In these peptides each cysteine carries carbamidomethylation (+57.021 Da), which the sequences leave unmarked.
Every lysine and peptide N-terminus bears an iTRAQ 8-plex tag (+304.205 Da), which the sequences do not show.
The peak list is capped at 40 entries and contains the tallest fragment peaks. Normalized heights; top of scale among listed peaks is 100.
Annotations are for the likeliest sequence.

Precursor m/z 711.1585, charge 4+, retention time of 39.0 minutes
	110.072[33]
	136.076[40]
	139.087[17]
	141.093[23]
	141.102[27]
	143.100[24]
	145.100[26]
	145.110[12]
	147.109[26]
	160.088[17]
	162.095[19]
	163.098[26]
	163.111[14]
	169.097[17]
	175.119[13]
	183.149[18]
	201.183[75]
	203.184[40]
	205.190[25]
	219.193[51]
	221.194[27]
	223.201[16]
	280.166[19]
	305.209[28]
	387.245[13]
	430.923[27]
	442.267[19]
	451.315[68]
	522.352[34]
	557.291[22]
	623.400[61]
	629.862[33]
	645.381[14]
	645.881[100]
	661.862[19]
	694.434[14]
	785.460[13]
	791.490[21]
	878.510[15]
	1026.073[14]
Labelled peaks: 451.315 y1 +K, 522.352 y2 +A, 623.400 y3 +T, 694.434 y4 +A, 791.490 y5 +P, 442.267 b1 +H, 557.291 b2 +D, 645.881 b6++, 430.923 b6+++, 1026.073 b13++, 387.245 y5-H2O++, 785.460 b9-H2O++, 878.510 b11-H2O++, 141.102 int PA-CO, 169.097 int PA, 110.072 Imm-H, 136.076 Imm-Y, 305.209 intact tag
Candidates, best first:
* HDTSLKPISVSYNPATAK	0.90
Mods: only the fixed ones
Monoisotopic mass: 2840.6164 Da
Intensity explained: 50%
Bonds covered: 8 of 17
Protein: Carbonic anhydrase 1 (CA1, P00915)
Location: 41-58
Organism: Homo sapiens

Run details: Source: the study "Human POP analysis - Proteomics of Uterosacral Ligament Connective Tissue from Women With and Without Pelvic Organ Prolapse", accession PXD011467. The sample originates from Homo sapiens. Conditions of this sample: material: uterosacral ligament connective tissue. The protease used was trypsin. The instrument was Q Exactive.